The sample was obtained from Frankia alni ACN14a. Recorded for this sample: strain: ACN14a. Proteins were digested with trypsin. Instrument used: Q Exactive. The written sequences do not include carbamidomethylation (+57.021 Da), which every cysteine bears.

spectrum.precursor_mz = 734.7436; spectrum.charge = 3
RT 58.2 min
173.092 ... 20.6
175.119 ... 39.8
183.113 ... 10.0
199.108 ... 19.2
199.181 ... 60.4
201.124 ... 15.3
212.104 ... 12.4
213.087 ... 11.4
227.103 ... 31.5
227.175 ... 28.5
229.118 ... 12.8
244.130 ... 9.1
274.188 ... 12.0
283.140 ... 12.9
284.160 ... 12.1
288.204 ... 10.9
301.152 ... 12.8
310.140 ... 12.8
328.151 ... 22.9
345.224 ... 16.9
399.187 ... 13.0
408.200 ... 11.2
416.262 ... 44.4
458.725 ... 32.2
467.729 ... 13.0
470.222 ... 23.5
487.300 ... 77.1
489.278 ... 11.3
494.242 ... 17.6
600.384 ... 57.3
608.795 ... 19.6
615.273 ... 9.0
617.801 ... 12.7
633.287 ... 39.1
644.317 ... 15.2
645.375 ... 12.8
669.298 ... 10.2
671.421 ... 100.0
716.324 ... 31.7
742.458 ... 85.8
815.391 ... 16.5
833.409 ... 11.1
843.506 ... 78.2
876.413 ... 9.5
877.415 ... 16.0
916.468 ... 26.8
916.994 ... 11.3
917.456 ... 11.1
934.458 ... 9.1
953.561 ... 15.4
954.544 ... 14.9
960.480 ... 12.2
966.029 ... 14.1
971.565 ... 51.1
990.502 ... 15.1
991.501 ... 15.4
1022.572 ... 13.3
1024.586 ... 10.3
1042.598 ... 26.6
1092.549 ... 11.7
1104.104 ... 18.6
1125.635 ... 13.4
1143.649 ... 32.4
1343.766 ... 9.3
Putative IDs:
1) LLPETAAYTVTAQTAALAAAVR	confident, 99%
Modified residues: none | Formula: C98H164N26O31 | Mass error: +1.5 ppm | Share of listed intensity explained: 68% | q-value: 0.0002 | Protein: DNA polymerase III, beta chain (FRAAL1257, Q0RRA2) | Position in protein: 267-288 | Species: Frankia alni | Measured neutral mass: 2201.209 Da
Assignments:
* 173.092 = internal TA
* 175.119 = y1
* 183.113 = internal TV-18
* 199.108 = internal PE-28
* 199.181 = a2
* 201.124 = internal TV
* 227.103 = internal PE
* 227.175 = b2
* 244.130 = internal TAA
* 274.188 = y2
* 283.140 = internal TAQ-18
* 301.152 = internal TAQ
* 310.140 = internal PET-18
* 328.151 = internal PET
* 345.224 = y3
* 399.187 = internal PETA
* 416.262 = y4
* 470.222 = internal PETAA
* 487.300 = y5
* 600.384 = y6
* 633.287 = internal PETAAY
* 671.421 = y7
* 742.458 = y8
* 843.506 = y9
* 953.561 = y10-18
* 954.544 = y10-17
* 971.565 = y10
* 1024.586 = y11-18
* 1042.598 = y11
* 1125.635 = y12-18
* 1143.649 = y12
* 1343.766 = y14